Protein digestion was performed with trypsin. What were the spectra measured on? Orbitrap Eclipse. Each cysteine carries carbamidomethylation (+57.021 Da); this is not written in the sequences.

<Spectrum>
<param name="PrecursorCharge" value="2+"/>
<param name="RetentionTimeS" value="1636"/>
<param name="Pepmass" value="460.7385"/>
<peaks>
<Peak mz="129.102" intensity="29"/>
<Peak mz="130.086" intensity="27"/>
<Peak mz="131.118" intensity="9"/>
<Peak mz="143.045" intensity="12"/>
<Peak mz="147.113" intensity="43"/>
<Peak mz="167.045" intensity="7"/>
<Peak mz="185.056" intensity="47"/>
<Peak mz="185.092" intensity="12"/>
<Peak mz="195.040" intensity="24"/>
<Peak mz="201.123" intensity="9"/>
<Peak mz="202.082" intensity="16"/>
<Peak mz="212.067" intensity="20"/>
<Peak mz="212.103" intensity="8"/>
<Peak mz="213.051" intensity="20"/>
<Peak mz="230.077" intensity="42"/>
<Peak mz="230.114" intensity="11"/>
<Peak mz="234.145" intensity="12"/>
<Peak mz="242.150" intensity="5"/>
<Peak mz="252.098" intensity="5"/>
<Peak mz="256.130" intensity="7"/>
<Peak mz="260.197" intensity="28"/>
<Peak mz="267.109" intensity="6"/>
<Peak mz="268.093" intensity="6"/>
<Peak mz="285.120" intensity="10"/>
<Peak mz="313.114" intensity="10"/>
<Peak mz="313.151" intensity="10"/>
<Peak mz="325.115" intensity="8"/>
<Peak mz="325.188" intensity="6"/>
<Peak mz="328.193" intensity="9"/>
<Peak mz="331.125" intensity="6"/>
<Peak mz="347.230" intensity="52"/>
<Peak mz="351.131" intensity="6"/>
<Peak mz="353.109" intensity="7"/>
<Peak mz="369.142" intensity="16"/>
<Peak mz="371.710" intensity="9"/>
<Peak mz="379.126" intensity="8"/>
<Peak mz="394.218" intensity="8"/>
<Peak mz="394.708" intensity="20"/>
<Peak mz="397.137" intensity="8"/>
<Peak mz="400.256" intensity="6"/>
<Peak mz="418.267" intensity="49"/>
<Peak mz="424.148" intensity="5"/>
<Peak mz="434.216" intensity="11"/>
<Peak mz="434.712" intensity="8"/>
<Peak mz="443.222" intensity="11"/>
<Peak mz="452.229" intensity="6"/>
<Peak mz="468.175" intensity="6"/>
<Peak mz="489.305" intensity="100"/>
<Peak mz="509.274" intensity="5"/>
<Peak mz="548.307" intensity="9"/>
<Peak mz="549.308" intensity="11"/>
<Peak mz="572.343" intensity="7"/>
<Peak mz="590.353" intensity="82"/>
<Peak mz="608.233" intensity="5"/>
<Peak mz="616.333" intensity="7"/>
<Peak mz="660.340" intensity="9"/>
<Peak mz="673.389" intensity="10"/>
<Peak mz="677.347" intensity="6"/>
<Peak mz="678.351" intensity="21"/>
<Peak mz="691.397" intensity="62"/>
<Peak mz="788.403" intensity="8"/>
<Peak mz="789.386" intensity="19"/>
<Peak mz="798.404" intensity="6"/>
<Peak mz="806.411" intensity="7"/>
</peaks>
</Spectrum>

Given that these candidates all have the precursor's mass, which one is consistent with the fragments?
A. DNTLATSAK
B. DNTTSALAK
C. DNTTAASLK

It's C: DNTTAASLK.

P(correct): 99%
Peak identities: y1-H2O = 129.102; y1-NH3 = 130.086; y1 = 147.113; y4-NH3 2+ = 201.123; a2 = 202.082; b2-H2O = 212.067; AAS-H2O internal = 212.103; b2-NH3 = 213.051; b2 = 230.077; AAS internal = 230.114; y2 = 260.197; b3-H2O = 313.114; b3 = 331.125; y3 = 347.230; y8-H2O 2+ = 394.218; y8-NH3 2+ = 394.708; y4-H2O = 400.256; y4 = 418.267; prec-NH3 2+ = 452.229; y5 = 489.305; y6-H2O = 572.343; y6 = 590.353; y7-H2O = 673.389; y7 = 691.397